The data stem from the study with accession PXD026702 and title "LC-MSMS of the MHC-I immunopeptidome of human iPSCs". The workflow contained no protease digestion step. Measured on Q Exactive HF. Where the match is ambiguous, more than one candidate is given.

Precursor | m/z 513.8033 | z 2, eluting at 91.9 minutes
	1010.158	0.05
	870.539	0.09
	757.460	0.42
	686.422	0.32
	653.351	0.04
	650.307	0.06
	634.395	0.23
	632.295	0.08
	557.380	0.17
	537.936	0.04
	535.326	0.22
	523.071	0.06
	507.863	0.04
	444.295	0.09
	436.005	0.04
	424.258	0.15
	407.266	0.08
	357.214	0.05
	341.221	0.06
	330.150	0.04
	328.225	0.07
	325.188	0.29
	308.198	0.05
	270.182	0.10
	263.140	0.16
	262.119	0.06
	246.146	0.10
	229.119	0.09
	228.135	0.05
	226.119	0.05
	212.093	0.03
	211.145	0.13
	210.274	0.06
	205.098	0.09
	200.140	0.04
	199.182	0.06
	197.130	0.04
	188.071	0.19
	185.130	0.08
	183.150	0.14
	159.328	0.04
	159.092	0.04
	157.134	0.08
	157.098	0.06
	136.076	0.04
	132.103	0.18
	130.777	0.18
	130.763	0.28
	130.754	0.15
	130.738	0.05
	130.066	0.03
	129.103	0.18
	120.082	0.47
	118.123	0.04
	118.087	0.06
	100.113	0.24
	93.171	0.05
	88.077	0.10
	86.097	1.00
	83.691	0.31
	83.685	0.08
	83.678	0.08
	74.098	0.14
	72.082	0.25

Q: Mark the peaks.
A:
72.08: Imm-V
86.10: Imm-L/I
120.08: Imm-F
132.10: y1
183.15: a2
211.15: b2
228.14: y2-H2O
229.12: y2-NH3
246.15: y2
308.20: b3
325.19: int(PVQ)
407.27: b4
424.26: int(PVQV)
535.33: b5
634.40: b6

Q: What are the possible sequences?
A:
#1 PLPVQVFNL, probability 0.99